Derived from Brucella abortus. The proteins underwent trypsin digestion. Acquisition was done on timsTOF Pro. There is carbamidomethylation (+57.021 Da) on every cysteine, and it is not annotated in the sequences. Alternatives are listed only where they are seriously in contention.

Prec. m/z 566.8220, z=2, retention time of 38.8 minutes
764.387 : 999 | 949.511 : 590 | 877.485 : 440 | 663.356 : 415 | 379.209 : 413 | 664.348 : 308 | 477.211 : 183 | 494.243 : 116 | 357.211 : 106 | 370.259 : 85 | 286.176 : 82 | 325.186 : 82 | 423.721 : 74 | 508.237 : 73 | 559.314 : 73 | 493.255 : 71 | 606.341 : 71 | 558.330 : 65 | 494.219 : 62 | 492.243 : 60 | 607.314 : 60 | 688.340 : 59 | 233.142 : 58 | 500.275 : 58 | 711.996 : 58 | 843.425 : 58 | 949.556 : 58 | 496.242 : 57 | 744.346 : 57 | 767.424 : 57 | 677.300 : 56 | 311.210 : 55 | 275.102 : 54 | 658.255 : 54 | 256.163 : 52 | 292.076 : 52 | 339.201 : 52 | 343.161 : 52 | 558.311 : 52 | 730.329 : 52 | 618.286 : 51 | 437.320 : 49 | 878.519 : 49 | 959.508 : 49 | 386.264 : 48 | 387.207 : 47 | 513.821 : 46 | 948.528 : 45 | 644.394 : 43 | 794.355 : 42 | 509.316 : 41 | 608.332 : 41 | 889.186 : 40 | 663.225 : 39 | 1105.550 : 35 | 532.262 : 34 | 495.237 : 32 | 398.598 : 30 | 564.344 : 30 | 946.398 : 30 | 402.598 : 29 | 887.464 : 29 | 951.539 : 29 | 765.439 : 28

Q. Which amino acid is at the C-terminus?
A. R = arginine.

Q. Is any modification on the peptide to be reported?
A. Negative.

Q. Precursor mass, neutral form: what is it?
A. Neutral mass = 2 × (m/z − 1.00728) = 1131.629 Da.

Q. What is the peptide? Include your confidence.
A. ALALTGINGFR
Assignment confidence: good, 90%

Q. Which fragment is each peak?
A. 877.485 y8; 663.356 y6; 379.209 y3; 286.176 ALT internal; 493.255 y4; 606.341 y5; 256.163 b3; 558.311 precursor-NH3^2; 948.528 y9; 509.316 b6-H2O